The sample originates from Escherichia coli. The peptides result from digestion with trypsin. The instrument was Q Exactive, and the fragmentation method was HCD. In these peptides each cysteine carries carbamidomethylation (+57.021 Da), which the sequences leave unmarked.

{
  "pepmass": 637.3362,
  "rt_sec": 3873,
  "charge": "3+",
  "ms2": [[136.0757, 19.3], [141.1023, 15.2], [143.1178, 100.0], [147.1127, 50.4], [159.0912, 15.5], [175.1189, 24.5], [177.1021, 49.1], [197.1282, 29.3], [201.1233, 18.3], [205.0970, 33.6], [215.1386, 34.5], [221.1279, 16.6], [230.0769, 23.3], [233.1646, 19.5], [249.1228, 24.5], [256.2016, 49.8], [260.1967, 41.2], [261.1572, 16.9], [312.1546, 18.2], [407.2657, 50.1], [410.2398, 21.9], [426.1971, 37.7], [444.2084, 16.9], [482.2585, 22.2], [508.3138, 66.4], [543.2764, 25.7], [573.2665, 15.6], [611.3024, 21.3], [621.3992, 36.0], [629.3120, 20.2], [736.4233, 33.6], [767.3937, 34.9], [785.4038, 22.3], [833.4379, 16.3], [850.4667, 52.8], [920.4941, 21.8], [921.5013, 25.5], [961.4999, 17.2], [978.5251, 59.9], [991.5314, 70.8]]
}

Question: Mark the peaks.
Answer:
- y_1+ +K, 147.1127
- y_2+ +L, 260.1967
- y_3+ +F, 407.2657
- y_4+ +T, 508.3138
- y_5+ +L, 621.3992
- y_6+ +D, 736.4233
- y_7+ +N, 850.4667
- y_8+ +A, 921.5013
- y_9+ +G, 978.5251
- b_5+, 629.3120
- b_7+ +VG, 785.4038
- y_7-NH3+, 833.4379
- y_9-NH3+, 961.4999
- b_4-H2O+, 482.2585
- b_5-H2O+, 611.3024
- b_7-H2O+, 767.3937
- a_2+, 215.1386
- int. GF-CO, 177.1021
- int. GF, 205.0970
- int. TF-CO, 221.1279
- int. ND, 230.0769
- int. FL-CO, 233.1646
- int. TF, 249.1228
- int. FL, 261.1572
- int. NDLT, 444.2084

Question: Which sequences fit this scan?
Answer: ELKEEVGFGANDLTFLK
Chance of being right: 99%

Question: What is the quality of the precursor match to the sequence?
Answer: The theoretical value, m/z 637.3350, yields a relative error of +1.8 ppm.

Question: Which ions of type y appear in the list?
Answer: y1, y2, y3, y4, y5, y6, y7, y8 and y9.